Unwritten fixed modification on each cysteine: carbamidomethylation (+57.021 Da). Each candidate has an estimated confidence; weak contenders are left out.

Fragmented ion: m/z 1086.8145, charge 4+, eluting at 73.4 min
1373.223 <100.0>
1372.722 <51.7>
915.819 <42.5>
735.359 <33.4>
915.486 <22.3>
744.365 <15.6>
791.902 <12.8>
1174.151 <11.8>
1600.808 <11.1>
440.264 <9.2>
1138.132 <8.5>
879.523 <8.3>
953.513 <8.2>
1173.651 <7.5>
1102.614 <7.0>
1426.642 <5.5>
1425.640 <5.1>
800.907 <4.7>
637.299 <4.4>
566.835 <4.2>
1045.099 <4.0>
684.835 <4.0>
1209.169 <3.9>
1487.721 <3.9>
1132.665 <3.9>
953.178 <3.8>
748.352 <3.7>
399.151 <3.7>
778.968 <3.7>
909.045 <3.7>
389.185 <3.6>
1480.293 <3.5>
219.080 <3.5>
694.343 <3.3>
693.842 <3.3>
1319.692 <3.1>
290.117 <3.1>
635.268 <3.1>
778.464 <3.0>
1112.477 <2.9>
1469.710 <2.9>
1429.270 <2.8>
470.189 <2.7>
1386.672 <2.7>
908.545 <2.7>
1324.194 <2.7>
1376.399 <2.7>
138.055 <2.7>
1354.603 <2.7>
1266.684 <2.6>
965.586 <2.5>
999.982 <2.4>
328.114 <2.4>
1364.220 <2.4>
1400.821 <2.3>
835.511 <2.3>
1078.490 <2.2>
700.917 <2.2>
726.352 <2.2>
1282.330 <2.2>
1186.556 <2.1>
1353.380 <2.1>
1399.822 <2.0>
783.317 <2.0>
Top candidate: AM[Oxidation]AVLTDHPYASLTLPDDAAADCLFLRPGLPGVPPFLLHR
How sure: confident, 99%
Modifications: oxidation on M2 | Monoisotopic mass: 4343.2235 Da | Precursor mass error: +1.2 ppm | From protein: Putative hydrolase DDAH2 (DDAH2, O95865) | Position in protein: 198-237 | Measured neutral mass: 4343.229 Da | Residues whose order the peaks leave open: A1-M2, L5-A11, C23-L24, F25-L26, P28-L30, P31-V33, P34-R40
Peak annotations: 879.523 [y7], 440.264 [y7++], 1132.665 [y10], 566.835 [y10++], 1399.822 [y13], 778.464 [y14++], 908.545 [y16++], 1045.099 [y18++], 1102.614 [y19++], 1138.132 [y20++], 1173.651 [y21++], 1209.169 [y22++], 1266.684 [y23++], 1324.194 [y24++], 1372.722 [y25++], 915.486 [y25+++], 1429.270 [y26++], 953.178 [y26+++], 219.080 [b2], 290.117 [b3], 389.185 [b4], 1186.556 [b11], 637.299 [b12++], 1386.672 [b13], 693.842 [b13++], 1487.721 [b14], 744.365 [b14++], 1600.808 [b15], 800.907 [b15++], 999.982 [b19++], 1364.220 [y25-NH3++], 684.835 [b13-H2O++], 1469.710 [b14-H2O], 735.359 [b14-H2O++], 791.902 [b15-H2O++], 328.114 [int(PDD)], 399.151 [int(PDDA)], 470.189 [int(PDDAA)], 694.343 [b13++ isotope], 778.968 [y14++ isotope], 909.045 [y16++ isotope], 915.819 [y25+++ isotope], 953.513 [y26+++ isotope], 1174.151 [y21++ isotope], 1373.223 [y25++ isotope], 1400.821 [y13 isotope]

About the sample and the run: Derived from Homo sapiens. The enzyme used for digestion was trypsin. Fragmentation was carried out by HCD.